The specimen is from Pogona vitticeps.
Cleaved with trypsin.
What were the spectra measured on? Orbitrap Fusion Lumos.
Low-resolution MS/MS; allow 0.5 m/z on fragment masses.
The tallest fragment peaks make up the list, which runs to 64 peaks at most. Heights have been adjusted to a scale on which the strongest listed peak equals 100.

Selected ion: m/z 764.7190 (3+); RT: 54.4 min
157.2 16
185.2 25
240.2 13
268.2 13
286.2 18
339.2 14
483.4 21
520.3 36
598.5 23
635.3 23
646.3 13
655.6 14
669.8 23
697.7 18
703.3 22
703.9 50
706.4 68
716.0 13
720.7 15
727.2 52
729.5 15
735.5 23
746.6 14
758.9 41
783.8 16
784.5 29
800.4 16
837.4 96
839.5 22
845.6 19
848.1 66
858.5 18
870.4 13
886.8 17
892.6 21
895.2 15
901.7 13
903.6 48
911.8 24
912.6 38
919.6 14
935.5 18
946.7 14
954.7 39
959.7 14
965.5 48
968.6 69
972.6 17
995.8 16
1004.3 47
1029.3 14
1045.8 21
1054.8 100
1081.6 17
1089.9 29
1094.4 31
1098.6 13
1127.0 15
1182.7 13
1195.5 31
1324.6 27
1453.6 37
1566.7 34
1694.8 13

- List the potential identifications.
  * LATALQKLEETEKMADESER - 99%

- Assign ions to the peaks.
  - 157.2: a2
- 185.2: b2
- 268.2: b3-H2O
- 286.2: b3
- 339.2: b4-H2O
- 483.4: y8(2+)
- 520.3: y4
- 598.5: y10(2+)
- 635.3: y5
- 646.3: y16(3+)
- 655.6: b12-H2O(2+)
- 669.8: y17(3+)
- 706.4: y6
- 727.2: y12(2+) or y19(3+)
- 758.9: precursor-H2O(3+)
- 783.8: y13(2+)
- 837.4: y7
- 839.5: b8
- 848.1: y14(2+)
- 911.8: y15(2+)
- 959.7: y16-H2O(2+)
- 965.5: y8
- 968.6: b9 or y16(2+)
- 1004.3: y17(2+)
- 1045.8: y18-H2O(2+)
- 1054.8: y18(2+)
- 1094.4: y9
- 1195.5: y10
- 1324.6: y11
- 1453.6: y12
- 1566.7: y13
- 1694.8: y14

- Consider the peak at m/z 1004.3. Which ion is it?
  That peak, m/z 1004.3, is y17(2+): the last 17 residues (ALQKLEETEKMADESER), charge 2+.